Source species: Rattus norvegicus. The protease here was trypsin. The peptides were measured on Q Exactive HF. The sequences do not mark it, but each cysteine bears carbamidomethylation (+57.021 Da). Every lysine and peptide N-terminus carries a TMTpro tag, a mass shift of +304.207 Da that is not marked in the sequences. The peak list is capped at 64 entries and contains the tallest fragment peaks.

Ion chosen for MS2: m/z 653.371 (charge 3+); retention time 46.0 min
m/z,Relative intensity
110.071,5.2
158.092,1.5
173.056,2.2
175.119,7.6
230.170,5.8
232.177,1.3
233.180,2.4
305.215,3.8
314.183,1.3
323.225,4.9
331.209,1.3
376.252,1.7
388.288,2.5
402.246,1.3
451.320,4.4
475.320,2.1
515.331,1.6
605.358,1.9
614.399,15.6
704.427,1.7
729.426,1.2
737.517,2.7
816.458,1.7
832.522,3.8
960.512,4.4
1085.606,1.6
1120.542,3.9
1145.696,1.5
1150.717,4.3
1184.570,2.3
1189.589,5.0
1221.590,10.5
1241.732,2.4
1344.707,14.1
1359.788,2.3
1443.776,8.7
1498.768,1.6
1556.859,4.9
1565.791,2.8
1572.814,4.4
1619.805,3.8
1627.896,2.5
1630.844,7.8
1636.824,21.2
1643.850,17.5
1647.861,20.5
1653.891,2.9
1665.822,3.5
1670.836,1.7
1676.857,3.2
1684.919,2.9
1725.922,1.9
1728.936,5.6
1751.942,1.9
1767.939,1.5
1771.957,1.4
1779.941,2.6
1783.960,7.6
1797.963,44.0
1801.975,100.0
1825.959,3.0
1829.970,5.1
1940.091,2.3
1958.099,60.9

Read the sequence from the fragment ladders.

Precursor m/z 653.371, charge 3+, neutral mass 1957.091 Da.

y series, read from the C-terminus, beginning at water plus a proton (19.018):
y1 175.119: +156.101 = R
y(n) 331.209: +156.090 = perhaps R, or G + V (order unknown)
y(n) 402.246: +71.037 = A
y(n) 515.331: +113.085 = L/I
y(n) 614.399: +99.068 = V
y(n) 729.426: +115.027 = D
y(n) 816.458: +87.032 = S
y(n) 960.512: +144.054 = perhaps G + S (order unknown)
y(n) 1120.542: +160.030 = C(+57.02)
y(n) 1221.590: +101.048 = T
Taking the last y ion from MH+ leaves 736.51 = K(+304.21) with the terminal +304.21

In the b series, reading runs from the N-terminus and begins at a proton (1.007):
b1 737.517: +736.510 = K(+304.21) with the terminal +304.21
b(n) 1344.707: +607.190 = an unread stretch
b(n) 1443.776: +99.069 = V
b(n) 1556.859: +113.083 = L/I
b(n) 1627.896: +71.037 = A
b(n) 1684.919: +57.023 = G
From the last b ion up to MH+ less water: 255.17 = perhaps R + V (order unknown)

The complement of y 175.119 lies 99.07 from b 1684.919: V

Together the steps give KTC(144.054 Da)SDVLAGVR, with each open stretch written as its mass. Leu and Ile weigh the same, so both are written L.

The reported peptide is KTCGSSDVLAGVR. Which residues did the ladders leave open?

- GS: calculated 144.053, observed 144.054
Its calculated mass is 1957.091 Da, and the precursor gives 1957.091.

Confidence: 99%
Labelled peaks: y1+ at 175.119; y3+ at 331.209; y4+ at 402.246; y5+ at 515.331; y6+ at 614.399; y7+ at 729.426; y8+ at 816.458; y10+ at 960.512; y11+ at 1120.542; y12+ at 1221.590; b1+ at 737.517; b7+ at 1344.707; b8+ at 1443.776; b9+ at 1556.859; b10+ at 1627.896; b11+ at 1684.919; y1-NH3+ at 158.092; y3-NH3+ at 314.183; p+ at 1958.099; cleaved tag at 305.215